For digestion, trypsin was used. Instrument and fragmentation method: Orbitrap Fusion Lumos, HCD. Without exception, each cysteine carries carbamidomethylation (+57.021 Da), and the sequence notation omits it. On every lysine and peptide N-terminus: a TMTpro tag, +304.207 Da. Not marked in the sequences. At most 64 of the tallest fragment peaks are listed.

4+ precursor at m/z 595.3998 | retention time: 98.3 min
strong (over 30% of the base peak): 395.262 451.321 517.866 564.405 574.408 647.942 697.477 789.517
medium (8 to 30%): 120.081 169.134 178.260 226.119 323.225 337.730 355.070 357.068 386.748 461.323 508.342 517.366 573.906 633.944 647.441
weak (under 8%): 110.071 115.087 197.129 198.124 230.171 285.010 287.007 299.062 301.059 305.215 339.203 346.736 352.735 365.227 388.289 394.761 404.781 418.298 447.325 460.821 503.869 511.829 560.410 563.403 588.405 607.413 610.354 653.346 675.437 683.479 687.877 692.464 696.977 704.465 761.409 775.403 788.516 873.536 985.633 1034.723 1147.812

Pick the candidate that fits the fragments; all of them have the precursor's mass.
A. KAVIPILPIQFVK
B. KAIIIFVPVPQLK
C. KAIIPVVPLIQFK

B fits best. The b and y ion matches total 2 for A, 15 for B and 5 for C.

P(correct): 99%
Fragment matches: 451.32: y1, 564.41: y2, 692.46: y3, 346.74: y3++, 789.52: y4, 395.26: y4++, 985.63: y6, 404.78: b2++, 461.32: b3++, 1034.72: b4, 517.87: b4++, 1147.81: b5, 574.41: b5++, 647.94: b6++, 697.48: b7++, 675.44: y3-NH3, 386.75: y4-NH3++, 169.13: int(VP-CO), 197.13: int(VP), 198.12: int(PQ-CO), 226.12: int(PQ), 339.20: int(PQL), 120.08: immonium F, 305.22: whole tag